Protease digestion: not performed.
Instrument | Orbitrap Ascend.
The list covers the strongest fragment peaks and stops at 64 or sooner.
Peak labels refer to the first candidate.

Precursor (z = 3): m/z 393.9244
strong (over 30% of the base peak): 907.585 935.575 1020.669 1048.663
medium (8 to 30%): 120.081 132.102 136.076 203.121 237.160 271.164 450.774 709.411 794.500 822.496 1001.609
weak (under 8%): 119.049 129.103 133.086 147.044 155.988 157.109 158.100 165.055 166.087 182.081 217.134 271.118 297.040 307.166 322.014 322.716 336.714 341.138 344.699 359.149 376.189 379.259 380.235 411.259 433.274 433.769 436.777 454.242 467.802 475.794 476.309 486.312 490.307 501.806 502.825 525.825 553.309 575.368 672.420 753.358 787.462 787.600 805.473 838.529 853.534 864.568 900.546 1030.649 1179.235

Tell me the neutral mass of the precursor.
Neutral mass = 3 × (m/z − 1.00728) = 1178.751 Da.

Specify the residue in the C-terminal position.
Residue: leucine or isoleucine (L/I).

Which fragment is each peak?
132.10 y1 +L, 454.24 b4, 553.31 b5 +V, 709.41 b6 +R, 822.50 b7 +L, 935.58 b8 +L, 1048.66 b9 +I, 805.47 b7-NH3, 1030.65 b9-H2O, 794.50 a7, 907.59 a8, 1020.67 a9

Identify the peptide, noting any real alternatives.
RPAEVRLLIL (prob. 0.99)

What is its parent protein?
Nuclear pore membrane glycoprotein 210 (NUP210, Q8TEM1), residues 231 to 240.

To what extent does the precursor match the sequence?
The m/z should be 393.9239 in theory, so the error is +1.2 ppm.